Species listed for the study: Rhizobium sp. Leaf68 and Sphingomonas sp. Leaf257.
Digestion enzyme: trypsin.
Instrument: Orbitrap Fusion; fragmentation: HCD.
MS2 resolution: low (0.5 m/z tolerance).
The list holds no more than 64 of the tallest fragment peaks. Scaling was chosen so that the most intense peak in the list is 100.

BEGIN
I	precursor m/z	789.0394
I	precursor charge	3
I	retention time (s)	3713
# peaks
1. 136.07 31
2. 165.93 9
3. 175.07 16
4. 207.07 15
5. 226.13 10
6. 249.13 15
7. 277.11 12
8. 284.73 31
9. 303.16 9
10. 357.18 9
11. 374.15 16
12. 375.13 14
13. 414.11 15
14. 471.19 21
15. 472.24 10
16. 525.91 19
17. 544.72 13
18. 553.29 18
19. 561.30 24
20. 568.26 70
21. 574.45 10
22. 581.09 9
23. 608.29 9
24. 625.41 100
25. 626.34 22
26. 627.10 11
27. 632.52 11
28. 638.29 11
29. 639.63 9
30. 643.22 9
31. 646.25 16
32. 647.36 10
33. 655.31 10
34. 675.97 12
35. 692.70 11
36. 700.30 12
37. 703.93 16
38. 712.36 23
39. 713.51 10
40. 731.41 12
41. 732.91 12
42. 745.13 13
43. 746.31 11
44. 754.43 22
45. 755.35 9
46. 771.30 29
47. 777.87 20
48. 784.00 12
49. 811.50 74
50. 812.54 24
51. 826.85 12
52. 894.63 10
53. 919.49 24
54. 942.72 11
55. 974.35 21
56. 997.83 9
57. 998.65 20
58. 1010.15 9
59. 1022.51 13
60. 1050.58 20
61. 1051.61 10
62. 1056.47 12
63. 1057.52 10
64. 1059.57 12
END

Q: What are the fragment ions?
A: imm(Y) 136.07, y1 175.07, a2 249.13, b2 277.11, y5 2+ 284.73, y2 303.16, y3-NH3 357.18, y3 374.15, y4 471.19, b9 2+ 525.91, b4 561.30, y5 568.26, y6-NH3 608.29, y6 625.41, y6 13C 626.34, b11 2+ 655.31, b12 2+ 712.36, y7 754.43, y7 13C 755.35, b13 2+ 777.87, y8 811.50, y8 13C 812.54, b8 919.49, b9 1050.58, b9 13C 1051.61, y10 1056.47

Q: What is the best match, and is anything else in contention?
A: IYQRPFGGMMQNMGEGPPAQR
Assignment confidence: 0.99

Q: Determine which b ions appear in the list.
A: b2, b4, b8, b9, b11, b12 and b13.

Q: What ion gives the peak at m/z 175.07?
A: Ion y1 is the peak at m/z 175.07: the last residue (R), charge 1+.